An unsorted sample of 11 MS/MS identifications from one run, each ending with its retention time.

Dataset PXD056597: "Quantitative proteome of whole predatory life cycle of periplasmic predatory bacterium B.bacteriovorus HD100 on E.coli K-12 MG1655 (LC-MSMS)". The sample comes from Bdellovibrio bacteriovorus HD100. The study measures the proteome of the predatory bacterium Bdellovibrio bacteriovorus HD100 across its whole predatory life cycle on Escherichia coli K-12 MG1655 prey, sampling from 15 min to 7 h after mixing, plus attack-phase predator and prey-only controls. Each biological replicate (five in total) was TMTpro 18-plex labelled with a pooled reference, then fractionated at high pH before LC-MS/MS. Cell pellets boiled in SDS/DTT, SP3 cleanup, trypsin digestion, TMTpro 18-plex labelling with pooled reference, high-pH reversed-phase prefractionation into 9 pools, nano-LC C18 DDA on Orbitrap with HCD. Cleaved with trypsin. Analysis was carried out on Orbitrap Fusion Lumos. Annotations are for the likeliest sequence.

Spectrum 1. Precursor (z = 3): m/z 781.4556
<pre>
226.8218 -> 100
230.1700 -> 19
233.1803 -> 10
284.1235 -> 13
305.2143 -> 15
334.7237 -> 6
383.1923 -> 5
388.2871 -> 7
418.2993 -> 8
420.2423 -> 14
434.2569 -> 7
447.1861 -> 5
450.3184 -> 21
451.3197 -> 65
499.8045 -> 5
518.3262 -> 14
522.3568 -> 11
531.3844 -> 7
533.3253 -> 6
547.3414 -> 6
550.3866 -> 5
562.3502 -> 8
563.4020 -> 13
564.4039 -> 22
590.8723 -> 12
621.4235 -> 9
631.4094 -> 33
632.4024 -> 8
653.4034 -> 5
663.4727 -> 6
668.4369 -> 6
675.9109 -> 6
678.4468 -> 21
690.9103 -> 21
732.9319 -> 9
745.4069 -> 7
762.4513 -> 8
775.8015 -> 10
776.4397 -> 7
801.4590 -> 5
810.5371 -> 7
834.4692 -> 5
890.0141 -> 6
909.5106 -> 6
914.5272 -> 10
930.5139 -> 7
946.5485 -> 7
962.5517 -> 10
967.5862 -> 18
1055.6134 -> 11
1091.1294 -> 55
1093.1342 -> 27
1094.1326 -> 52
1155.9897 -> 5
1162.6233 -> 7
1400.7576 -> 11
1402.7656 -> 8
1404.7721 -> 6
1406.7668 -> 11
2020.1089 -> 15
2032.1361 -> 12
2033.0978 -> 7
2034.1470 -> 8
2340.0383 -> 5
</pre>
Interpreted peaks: {"intact tag": 305.2143, "y1": 451.3197, "y2": 550.3866, "b3": 562.3502, "y7^2": 590.8723, "y3": 663.4727, "y9^2": 690.9103, "y4": 810.5371, "y12^2": 834.4692, "b7": 962.5517, "b9": 1162.6233, "b11-NH3": 1400.7576}
Matches:
* (+304.21)-SGILATDAEVRDFIVK(+304.21) (confidence 0.99)
RT (min): 82.0

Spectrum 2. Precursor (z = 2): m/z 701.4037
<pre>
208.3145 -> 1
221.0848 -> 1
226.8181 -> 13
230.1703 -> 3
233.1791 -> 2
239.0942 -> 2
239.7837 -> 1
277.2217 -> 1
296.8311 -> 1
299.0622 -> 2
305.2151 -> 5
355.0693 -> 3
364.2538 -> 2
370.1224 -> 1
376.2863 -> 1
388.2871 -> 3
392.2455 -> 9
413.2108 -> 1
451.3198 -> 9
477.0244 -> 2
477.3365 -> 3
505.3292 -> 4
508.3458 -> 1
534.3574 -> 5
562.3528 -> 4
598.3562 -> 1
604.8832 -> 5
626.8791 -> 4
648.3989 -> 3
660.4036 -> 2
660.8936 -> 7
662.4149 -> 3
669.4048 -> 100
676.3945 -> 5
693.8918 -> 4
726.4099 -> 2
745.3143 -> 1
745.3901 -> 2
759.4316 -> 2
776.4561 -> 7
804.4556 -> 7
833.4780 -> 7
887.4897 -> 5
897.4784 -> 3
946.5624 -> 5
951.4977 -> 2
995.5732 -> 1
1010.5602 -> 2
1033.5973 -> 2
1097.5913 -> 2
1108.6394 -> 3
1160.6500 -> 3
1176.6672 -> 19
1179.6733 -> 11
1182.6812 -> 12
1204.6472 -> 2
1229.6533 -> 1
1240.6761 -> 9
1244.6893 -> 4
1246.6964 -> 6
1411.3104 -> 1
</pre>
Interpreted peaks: {"intact tag": 305.2151, "a1": 364.2538, "b1": 392.2455, "y1": 451.3198, "a2": 477.3365, "b2": 505.3292, "a3": 534.3574, "b3": 562.3528, "y2": 598.3562, "a4": 648.3989, "y3-CH4SO": 662.4149, "p-CH4SO^2": 669.4048, "b4": 676.3945, "y3": 726.4099, "a5": 776.4561, "b5": 804.4556, "y5-CH4SO": 833.4780, "b6-CH4SO": 887.4897, "y5": 897.4784, "y6-CH4SO": 946.5624, "b6": 951.4977, "y6": 1010.5602}
Matches:
* (+304.21)-SIGNQM(+15.99)K(+304.21) (confidence 0.99)
RT (min): 38.4

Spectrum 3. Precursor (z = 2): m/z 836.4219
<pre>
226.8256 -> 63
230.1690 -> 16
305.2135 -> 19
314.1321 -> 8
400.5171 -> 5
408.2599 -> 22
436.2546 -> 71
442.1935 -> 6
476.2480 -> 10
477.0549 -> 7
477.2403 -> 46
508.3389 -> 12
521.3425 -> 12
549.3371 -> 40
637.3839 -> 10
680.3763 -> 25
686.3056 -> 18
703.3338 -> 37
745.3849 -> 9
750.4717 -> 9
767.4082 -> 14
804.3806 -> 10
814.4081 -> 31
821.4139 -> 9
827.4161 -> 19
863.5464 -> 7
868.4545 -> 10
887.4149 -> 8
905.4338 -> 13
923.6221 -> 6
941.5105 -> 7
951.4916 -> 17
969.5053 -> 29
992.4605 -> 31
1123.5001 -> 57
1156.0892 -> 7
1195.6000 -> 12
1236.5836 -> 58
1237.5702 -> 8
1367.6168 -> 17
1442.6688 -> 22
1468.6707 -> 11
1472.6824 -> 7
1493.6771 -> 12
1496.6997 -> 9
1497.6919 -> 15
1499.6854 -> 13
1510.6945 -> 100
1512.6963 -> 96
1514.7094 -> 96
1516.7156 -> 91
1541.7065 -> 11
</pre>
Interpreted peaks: {"intact tag": 305.2135, "int. PES": 314.1321, "a1": 408.2599, "b1": 436.2546, "int. PESQ": 442.1935, "y4": 477.2403, "a2": 521.3425, "b2": 549.3371, "b3": 680.3763, "y6-NH3": 686.3056, "y6": 703.3338, "b4": 767.4082, "y7": 804.3806, "p-H2O^2": 827.4161, "b5": 868.4545, "y8-H2O": 887.4149, "y8": 905.4338, "a6": 941.5105, "b6-H2O": 951.4916, "b6": 969.5053, "y9": 992.4605, "y10": 1123.5001, "b8": 1195.6000, "y11": 1236.5836}
Matches:
* (+304.21)-MIMSTTPESQSR (confidence 0.99)
RT (min): 52.4

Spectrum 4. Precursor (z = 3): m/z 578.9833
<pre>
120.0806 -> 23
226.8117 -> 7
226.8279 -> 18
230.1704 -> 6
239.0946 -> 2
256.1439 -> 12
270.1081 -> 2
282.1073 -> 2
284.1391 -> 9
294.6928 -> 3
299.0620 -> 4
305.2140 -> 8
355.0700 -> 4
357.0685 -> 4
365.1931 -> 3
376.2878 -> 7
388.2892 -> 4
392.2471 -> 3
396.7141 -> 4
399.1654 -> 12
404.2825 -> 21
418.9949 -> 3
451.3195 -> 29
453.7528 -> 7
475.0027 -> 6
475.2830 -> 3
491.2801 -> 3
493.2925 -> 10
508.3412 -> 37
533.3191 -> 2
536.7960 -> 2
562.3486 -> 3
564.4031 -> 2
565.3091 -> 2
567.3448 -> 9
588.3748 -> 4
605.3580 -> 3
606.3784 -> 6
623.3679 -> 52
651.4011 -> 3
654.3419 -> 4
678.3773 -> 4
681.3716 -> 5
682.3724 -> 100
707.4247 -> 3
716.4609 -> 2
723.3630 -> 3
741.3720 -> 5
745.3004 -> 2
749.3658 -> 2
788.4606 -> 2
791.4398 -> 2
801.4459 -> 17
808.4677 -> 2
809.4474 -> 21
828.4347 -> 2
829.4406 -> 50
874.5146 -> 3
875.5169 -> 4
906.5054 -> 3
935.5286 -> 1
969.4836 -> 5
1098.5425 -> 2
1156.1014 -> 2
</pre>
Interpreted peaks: {"immonium F": 120.0806, "int. PW-CO": 256.1439, "int. PW": 284.1391, "intact tag": 305.2140, "a1": 376.2878, "y4-NH3^2": 396.7141, "int. PWD": 399.1654, "b1": 404.2825, "y1": 451.3195, "y5^2": 453.7528, "y2": 508.3412, "b2": 567.3448, "y3-H2O": 605.3580, "y3": 623.3679, "b3": 682.3724, "y4-H2O": 791.4398, "a4": 801.4459, "y4": 809.4474, "b4": 829.4406, "y5": 906.5054}
Matches:
* (+304.21)-VYDFPWDGK(+304.21) (confidence 0.99)
RT (min): 82.0

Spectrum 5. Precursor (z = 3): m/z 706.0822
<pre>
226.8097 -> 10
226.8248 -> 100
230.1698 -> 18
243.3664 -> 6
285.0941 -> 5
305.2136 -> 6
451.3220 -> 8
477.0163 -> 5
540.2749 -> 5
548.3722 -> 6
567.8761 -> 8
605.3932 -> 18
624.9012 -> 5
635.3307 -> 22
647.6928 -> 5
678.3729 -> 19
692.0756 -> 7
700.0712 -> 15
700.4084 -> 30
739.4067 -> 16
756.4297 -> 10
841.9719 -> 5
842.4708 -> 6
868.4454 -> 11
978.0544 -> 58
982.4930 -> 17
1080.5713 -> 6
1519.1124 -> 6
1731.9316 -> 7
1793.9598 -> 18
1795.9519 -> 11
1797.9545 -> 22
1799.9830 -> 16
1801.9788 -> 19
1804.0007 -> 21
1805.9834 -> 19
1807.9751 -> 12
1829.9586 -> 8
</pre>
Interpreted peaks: {"intact tag": 305.2136, "y1": 451.3220, "b6^2": 540.2749, "y2": 548.3722, "y5^2": 567.8761, "y3": 605.3932, "y6^2": 624.9012, "p-H2O^3": 700.0712, "p-NH3^3": 700.4084, "b3": 739.4067, "b7^2": 756.4297, "b4": 868.4454, "b5": 982.4930}
Matches:
* (+304.21)-YRDENPK(+304.21)GPK(+304.21) (confidence 0.99)
RT (min): 38.7

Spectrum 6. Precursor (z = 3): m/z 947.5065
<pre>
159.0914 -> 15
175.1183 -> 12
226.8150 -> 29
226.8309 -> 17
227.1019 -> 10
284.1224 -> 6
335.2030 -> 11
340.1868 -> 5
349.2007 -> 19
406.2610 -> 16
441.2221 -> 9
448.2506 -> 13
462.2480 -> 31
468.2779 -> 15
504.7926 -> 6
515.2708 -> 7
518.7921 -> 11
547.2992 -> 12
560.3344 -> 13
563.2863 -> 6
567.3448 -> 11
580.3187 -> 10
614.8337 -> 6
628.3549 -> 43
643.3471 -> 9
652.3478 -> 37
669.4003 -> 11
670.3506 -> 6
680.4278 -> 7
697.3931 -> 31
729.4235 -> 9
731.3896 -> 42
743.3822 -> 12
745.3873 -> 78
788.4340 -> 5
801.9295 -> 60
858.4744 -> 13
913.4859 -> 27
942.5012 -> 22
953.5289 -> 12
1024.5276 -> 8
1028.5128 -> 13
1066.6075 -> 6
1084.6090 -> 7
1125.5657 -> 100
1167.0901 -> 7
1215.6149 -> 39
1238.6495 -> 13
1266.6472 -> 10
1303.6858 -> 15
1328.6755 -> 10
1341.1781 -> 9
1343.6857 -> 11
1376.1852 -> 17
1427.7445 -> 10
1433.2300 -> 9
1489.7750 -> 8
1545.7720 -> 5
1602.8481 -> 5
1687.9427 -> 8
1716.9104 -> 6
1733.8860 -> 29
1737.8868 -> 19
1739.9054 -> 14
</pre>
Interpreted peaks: {"immonium W": 159.0914, "y1": 175.1183, "int. PDA": 284.1224, "y3-NH3": 441.2221, "y4": 515.2708, "y10^2": 563.2863, "b8^2": 580.3187, "b9-H2O^2": 614.8337, "y5": 628.3549, "b10-H2O^2": 643.3471, "b10^2": 652.3478, "b4": 729.4235, "y6": 743.3822, "b11^2": 745.3873, "b12^2": 801.9295, "b13^2": 858.4744, "y8": 913.4859, "y9": 1028.5128, "y10": 1125.5657, "y11": 1238.6495, "b10": 1303.6858, "b11": 1489.7750, "b12": 1602.8481}
Matches:
* (+304.21)-GRPNTTVESGWLIPDAVDLGPWR (confidence 0.99)
RT (min): 87.5

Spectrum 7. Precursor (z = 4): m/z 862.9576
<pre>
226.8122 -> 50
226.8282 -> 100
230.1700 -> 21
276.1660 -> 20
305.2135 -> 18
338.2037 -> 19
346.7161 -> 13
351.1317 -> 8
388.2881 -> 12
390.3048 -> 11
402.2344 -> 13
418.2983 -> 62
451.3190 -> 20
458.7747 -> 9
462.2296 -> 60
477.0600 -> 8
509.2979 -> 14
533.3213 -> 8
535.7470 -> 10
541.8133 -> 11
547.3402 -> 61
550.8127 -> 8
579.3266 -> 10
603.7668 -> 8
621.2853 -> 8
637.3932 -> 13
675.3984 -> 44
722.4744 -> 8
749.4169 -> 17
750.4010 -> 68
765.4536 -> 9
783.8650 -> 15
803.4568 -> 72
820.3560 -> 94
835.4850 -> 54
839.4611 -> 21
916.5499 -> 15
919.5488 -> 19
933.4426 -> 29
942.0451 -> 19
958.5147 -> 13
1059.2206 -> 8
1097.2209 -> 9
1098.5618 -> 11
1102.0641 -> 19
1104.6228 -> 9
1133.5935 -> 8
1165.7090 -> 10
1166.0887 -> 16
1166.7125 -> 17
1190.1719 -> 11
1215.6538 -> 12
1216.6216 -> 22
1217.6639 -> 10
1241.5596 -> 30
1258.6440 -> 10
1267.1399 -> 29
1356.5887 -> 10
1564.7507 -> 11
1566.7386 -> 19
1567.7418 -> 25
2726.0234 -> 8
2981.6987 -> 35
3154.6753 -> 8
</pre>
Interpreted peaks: {"y2": 276.1660, "intact tag": 305.2135, "a1": 390.3048, "b1": 418.2983, "y4": 462.2296, "y9^2": 535.7470, "b2": 547.3402, "y11^2": 621.2853, "b3": 675.3984, "y14^2": 783.8650, "b4": 803.4568, "y7": 820.3560, "b18^3": 839.4611, "b5": 916.5499, "y8": 933.4426, "b12^2": 942.0451, "y17^2": 1102.0641, "b15^2": 1104.6228, "y19^2": 1166.0887, "b17^2": 1190.1719, "y20^2": 1216.6216, "y11": 1241.5596, "y21^2": 1267.1399, "y12": 1356.5887, "y14": 1566.7386, "y14+i": 1567.7418}
Matches:
* (+304.21)-IEQQLTTGAGFK(+304.21)PIDGNHIGWDGETR (confidence 0.99)
RT (min): 74.0

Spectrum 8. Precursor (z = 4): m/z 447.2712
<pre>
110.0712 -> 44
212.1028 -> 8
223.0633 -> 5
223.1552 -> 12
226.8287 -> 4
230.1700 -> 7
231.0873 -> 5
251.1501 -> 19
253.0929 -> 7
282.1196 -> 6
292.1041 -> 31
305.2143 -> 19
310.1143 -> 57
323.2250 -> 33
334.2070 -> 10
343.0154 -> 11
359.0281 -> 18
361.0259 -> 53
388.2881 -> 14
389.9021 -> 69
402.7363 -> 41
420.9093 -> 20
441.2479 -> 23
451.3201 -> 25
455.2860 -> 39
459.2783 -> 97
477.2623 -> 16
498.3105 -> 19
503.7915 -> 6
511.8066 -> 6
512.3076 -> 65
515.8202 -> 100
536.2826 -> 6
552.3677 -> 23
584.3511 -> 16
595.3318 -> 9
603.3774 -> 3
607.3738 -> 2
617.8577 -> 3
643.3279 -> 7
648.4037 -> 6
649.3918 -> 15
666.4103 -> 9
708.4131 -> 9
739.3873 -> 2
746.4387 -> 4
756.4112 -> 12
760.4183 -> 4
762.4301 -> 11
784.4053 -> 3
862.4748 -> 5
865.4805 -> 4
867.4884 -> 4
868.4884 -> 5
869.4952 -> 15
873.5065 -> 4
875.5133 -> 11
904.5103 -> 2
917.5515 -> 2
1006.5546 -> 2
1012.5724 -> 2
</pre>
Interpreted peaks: {"intact tag": 305.2143, "y1": 451.3201, "b3^2": 455.2860, "b2": 477.2623, "b4-NH3^2": 503.7915, "b4^2": 512.3076, "y2": 552.3677, "b6^2": 617.8577, "y3-H2O": 648.4037, "y3": 666.4103, "y4-NH3": 746.4387}
Matches:
* (+304.21)-GDK(+304.21)NPNTK(+304.21) (confidence 0.99)
RT (min): 33.9

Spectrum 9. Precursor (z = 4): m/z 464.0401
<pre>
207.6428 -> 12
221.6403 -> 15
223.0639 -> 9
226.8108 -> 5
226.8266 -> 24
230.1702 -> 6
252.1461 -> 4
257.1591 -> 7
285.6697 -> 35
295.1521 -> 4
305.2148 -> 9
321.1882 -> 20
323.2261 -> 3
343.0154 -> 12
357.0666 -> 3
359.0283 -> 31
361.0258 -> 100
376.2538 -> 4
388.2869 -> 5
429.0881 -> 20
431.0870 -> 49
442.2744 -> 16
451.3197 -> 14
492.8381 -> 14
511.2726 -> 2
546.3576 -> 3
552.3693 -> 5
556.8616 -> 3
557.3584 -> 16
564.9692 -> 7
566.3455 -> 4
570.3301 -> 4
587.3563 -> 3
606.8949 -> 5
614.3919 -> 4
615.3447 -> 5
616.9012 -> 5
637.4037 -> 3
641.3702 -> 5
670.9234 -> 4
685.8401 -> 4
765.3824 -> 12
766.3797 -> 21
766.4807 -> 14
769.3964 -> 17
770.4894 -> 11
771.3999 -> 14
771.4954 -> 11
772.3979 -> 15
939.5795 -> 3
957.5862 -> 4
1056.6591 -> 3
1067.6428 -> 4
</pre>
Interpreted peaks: {"b1^2": 221.6403, "b2^2": 257.1591, "b3^2": 285.6697, "intact tag": 305.2148, "b4^2": 321.1882, "b1": 442.2744, "y1": 451.3197, "y3^2": 492.8381, "y4^2": 557.3584, "b3": 570.3301, "y5^2": 606.8949, "b4": 641.3702, "y7^2": 670.9234}
Matches:
* (+304.21)-HAGAVETK(+304.21)K(+304.21) (confidence 0.98)
RT (min): 34.9

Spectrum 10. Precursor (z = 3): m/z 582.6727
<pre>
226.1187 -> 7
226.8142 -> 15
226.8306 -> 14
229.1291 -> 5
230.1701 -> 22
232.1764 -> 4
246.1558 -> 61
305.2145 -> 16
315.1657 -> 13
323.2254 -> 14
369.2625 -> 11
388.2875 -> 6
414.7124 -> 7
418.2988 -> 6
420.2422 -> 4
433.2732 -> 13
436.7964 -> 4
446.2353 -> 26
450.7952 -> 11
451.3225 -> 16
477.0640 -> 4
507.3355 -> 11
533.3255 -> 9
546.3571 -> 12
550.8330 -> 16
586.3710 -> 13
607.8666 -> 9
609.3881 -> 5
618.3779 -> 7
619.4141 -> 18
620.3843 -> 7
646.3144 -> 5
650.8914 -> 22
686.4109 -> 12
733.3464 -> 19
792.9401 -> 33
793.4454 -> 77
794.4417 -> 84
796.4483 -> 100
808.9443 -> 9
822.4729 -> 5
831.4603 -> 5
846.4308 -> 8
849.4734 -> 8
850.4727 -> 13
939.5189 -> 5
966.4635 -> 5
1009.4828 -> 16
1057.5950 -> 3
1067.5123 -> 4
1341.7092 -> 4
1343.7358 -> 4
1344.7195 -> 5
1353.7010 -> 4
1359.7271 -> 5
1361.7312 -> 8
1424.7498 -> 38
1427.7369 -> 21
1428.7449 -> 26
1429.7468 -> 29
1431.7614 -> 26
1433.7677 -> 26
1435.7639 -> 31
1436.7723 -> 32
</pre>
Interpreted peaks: {"y2-NH3": 229.1291, "y2": 246.1558, "intact tag": 305.2145, "b1^2": 369.2625, "y8-H2O^2": 414.7124, "y4": 446.2353, "b2^2": 450.7952, "b3^2": 507.3355, "b5^2": 586.3710, "y6": 646.3144, "b6^2": 650.8914, "b7^2": 686.4109, "y7": 733.3464, "y8": 846.4308}
Matches:
* (+304.21)-K(+304.21)YLSAEAEAR (confidence 0.99)
RT (min): 47.3

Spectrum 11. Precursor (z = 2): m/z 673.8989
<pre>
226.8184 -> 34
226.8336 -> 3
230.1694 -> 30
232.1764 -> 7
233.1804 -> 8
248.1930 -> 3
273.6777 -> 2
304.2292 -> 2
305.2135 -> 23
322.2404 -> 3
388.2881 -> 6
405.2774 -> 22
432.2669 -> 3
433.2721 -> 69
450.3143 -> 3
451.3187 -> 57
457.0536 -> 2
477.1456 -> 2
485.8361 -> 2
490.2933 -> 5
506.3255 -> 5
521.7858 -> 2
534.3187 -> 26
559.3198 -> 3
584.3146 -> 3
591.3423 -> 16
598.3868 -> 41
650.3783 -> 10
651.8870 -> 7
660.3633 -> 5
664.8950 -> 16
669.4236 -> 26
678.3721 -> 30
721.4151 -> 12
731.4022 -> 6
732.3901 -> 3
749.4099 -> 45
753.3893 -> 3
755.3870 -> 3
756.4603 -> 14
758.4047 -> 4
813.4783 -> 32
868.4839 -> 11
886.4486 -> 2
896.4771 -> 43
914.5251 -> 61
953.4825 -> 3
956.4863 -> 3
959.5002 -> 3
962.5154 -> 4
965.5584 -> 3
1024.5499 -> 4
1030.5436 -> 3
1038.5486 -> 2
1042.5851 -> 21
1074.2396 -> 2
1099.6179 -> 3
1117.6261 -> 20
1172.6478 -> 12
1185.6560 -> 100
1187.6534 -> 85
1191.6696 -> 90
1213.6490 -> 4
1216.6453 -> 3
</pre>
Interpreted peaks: {"intact tag": 305.2135, "a1": 405.2774, "b1": 433.2721, "y1": 451.3187, "a2": 506.3255, "b2": 534.3187, "b3": 591.3423, "y2": 598.3868, "a4": 650.3783, "b4-H2O": 660.3633, "p-H2O^2": 664.8950, "y3": 669.4236, "b4": 678.3721, "a5": 721.4151, "b5-H2O": 731.4022, "b5-NH3": 732.3901, "b5": 749.4099, "y4": 756.4603, "y5": 813.4783, "a6": 868.4839, "b6": 896.4771, "y6": 914.5251}
Matches:
* (+304.21)-QTGSAFK(+304.21) (confidence 0.99)
RT (min): 45.3